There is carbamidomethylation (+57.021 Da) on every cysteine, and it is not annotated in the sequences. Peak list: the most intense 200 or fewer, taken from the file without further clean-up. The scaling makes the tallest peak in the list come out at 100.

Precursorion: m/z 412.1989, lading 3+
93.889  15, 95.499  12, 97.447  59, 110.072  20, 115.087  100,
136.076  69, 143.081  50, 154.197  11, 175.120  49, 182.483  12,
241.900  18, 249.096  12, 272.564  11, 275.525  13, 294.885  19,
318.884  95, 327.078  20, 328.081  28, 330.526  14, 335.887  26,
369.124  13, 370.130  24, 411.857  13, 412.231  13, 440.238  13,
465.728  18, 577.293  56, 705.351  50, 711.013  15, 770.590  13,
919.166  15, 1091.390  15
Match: AAYSHQHQHR
Confidence: 99%
Formula: C52H75N21O15; Precursor mass error: -0.2 ppm; Intensity explained: 45%; Protein match: DnaJ homolog subfamily B member 14 (Dnajb14, Q149L6); Protein positions: 223-232; Taxon: Mus musculus
Annotation: y(1) 175.12, y(3) 440.24, y(4) 577.29, y(5) 705.35, b(2) 143.08, a(2) 115.09, immonium H 110.07, immonium Y 136.08

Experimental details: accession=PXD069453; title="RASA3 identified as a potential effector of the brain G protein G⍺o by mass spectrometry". Species of origin: Mus musculus. The sample: material: whole brain lysate immunoprecipitate; treatment: anti-Gαo IP, GDP; dose: 100 µM nucleotide; extract: gel plug in-gel tryptic digest. Proteolytic enzyme: trypsin. Acquisition: HCD on Q Exactive Plus.